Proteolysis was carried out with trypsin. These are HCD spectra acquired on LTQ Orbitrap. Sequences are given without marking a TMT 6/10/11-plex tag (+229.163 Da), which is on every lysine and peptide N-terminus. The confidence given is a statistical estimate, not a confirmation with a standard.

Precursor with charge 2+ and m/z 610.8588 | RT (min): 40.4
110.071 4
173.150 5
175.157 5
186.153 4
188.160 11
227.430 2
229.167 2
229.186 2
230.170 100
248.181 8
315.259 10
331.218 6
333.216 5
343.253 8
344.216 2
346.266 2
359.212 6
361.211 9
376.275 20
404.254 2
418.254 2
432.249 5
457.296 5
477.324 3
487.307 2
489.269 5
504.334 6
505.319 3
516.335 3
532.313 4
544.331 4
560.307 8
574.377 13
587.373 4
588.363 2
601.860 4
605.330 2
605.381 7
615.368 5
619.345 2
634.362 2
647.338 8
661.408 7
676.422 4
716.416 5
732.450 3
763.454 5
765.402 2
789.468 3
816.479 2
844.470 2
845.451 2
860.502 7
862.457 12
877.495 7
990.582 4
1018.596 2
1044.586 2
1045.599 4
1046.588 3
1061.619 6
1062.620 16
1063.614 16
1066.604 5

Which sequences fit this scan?
MAGASPTK, confident, 99%

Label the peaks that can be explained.
intact tag (230.170) | y1 (376.275) | y3 (574.377) | b1 (361.211) | b5 (647.338) | b4 (560.307) | y4 (661.408) | y7 (860.502) | b3 (489.269) | a1 (333.216) | b2 (432.249) | a4 (532.313) | y6 (789.468) | y2 (477.324) | y5 (732.450) | a5 (619.345) | a2 (404.254)
Probably mixed in: LNSATQK (2+), giving b2 (457.296) | y2 (504.334) | b3 (544.331) | y3 (605.381) | b4 (615.368) | y4 (676.422) | b5 (716.416) | y5 (763.454) | b6 (844.470) | y6 (877.495)